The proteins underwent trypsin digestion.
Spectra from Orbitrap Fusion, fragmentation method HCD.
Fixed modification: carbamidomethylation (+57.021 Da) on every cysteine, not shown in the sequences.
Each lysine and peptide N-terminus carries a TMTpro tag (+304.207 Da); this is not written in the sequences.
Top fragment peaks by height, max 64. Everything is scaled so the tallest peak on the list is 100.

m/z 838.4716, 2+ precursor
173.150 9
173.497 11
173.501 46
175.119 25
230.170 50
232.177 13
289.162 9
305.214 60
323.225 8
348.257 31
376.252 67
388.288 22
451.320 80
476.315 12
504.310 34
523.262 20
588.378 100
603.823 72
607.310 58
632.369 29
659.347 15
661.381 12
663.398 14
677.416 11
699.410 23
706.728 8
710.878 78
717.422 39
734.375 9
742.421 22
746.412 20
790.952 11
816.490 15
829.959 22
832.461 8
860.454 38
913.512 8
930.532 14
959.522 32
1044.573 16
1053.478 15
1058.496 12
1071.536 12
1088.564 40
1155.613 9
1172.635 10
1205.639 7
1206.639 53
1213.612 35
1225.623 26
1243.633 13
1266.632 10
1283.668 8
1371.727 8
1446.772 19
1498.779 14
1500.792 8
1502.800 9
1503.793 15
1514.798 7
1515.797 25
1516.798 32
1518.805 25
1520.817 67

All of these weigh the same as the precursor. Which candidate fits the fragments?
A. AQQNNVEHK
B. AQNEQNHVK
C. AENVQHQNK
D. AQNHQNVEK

The answer is A, AQQNNVEHK. Matching the b and y ions to the spectrum gives 15 for A, 5 for B, 3 for C and 5 for D.

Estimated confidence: very strong, 99%
What each peak is: 588.378 (y2); 451.320 (y1); 376.252 (b1); 305.214 (whole tag); 1088.564 (b7); 717.422 (y3); 860.454 (b5); 504.310 (b2); 959.522 (b6); 348.257 (a1); 632.369 (b3); 1225.623 (b8); 699.410 (y3-H2O); 829.959 (precursor-NH3 2+); 746.412 (b4); 1044.573 (y6); 816.490 (y4); 930.532 (y5); 1071.536 (b7-NH3); 476.315 (a2); 1172.635 (y7); 1155.613 (y7-NH3); 832.461 (a5); 1283.668 (y8-NH3); 913.512 (y5-NH3)